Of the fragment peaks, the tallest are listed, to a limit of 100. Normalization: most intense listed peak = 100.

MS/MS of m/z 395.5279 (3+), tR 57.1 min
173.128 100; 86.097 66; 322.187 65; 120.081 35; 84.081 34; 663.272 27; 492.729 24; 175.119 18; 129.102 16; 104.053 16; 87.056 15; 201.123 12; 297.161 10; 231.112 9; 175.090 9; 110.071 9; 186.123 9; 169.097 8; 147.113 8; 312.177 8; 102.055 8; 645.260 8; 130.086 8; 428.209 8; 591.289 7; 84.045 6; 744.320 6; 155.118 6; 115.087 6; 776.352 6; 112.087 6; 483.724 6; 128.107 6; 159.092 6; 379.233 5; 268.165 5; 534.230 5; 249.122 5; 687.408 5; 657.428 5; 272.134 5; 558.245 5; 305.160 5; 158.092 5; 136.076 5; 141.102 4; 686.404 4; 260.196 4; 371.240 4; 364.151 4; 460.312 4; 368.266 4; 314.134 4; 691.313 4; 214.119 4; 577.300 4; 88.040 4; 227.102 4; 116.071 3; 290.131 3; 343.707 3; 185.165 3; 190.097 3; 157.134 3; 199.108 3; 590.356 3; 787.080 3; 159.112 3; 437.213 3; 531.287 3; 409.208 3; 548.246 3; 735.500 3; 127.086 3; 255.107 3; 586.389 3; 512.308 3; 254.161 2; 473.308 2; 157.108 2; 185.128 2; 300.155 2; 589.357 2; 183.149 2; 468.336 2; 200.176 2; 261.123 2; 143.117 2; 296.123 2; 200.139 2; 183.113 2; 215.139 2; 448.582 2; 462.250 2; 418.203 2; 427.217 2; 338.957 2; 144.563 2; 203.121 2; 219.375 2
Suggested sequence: SLEFDRDFR - 99%
Molecular formula: C52H77N15O17
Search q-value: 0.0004
What each peak is:
ion	m/z
a2	173.13
immonium L/I	86.10
y2	322.19
immonium F	120.08
y7^2+	492.73
y1	175.12
b2	201.12
y4^2+	297.16
immonium E	102.06
y6^2+	428.21
immonium E-H2O	84.05
immonium R-NH3	112.09
y7-H2O^2+	483.72
internal FDRD	534.23
internal DR	272.13
y2-NH3	305.16
y1-NH3	158.09
y5-NH3	691.31
immonium D	88.04
y3	437.21
internal EFDR	548.25
y1-H2O	157.11
b2-H2O	183.11

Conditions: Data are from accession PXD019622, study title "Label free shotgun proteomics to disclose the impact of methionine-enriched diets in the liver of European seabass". Sample from Dicentrarchus labrax. Proteins were proteolysed with trypsin. Acquired on Q Exactive.